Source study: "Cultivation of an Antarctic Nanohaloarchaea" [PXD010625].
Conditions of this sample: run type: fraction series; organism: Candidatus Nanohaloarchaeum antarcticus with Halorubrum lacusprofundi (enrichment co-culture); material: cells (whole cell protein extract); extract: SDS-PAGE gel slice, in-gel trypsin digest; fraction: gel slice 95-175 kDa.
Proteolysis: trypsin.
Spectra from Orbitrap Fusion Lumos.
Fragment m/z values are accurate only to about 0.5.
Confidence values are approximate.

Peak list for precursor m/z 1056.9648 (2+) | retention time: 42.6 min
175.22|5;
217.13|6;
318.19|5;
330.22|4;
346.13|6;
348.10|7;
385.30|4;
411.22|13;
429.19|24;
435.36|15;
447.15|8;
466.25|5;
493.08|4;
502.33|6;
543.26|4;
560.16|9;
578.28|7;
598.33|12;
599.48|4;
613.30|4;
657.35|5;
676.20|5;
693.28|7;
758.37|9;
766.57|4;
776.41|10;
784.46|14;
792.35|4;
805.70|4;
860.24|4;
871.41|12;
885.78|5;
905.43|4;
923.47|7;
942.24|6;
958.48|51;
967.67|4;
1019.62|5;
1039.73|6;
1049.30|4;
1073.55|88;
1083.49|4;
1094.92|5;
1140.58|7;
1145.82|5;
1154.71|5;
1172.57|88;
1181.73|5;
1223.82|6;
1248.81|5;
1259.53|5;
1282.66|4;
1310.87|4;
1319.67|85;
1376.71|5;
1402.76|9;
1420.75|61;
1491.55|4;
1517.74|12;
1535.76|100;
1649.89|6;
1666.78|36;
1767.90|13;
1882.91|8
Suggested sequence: ETDTMDTFVDSSWYFLR
Conf.: high, 99%
Modifications: none
Calculated mass: 2111.9146 Da
Precursor error: +0.2 ppm
Intensity explained: 79%
Precursor neutral mass: 2111.915 Da
Labelled peaks:
  175.22 y1
  318.19 a3
  346.13 b3
  429.19 b4-H2O
  435.36 y3
  447.15 b4
  560.16 b5-H2O
  578.28 b5
  598.33 y4
  599.48 y4 isotope
  693.28 b6
  776.41 b7-H2O
  784.46 y5
  871.41 y6
  923.47 b8-H2O
  958.48 y7
  1073.55 y8
  1154.71 y9-H2O
  1172.57 y9
  1319.67 y10
  1402.76 y11-H2O
  1420.75 y11
  1517.74 y12-H2O
  1535.76 y12
  1649.89 y13-NH3
  1666.78 y13
  1767.90 y14
  1882.91 y15